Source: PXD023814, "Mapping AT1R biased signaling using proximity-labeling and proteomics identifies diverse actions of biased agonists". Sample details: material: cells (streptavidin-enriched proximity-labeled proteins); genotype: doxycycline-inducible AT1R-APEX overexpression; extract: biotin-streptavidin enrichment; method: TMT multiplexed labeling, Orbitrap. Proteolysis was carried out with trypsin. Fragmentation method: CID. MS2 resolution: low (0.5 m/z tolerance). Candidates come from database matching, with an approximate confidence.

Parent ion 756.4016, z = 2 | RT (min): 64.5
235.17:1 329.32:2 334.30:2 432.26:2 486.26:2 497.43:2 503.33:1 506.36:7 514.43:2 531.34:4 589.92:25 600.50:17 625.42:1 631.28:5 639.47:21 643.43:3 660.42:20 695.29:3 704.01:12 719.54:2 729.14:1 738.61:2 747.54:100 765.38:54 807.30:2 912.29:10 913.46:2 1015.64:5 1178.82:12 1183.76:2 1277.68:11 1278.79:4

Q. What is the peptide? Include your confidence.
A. [+229.1629]-VTGLFPGNYVES (confidence 0.99)

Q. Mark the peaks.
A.
| m/z | ion |
|---|---|
| 235.17 | y2 |
| 329.32 | b1 |
| 334.30 | y3 |
| 600.50 | b4 |
| 765.38 | y7 |
| 912.29 | y8 |
| 913.46 | y8+i |
| 1015.64 | b8 |
| 1178.82 | b9 |
| 1183.76 | y11 |
| 1277.68 | b10 |
| 1278.79 | b10+i |

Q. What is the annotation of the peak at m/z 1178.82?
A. That peak, m/z 1178.82, is b9: the first 9 residues (VTGLFPGNY), charge 1+.

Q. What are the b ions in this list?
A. b1, b4, b8, b9 and b10.

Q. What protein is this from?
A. Abl interactor 1 (ABI1, Q8IZP0), residues 491 to 502 (other genes whose proteins hold it: 1).

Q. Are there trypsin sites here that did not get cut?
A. No.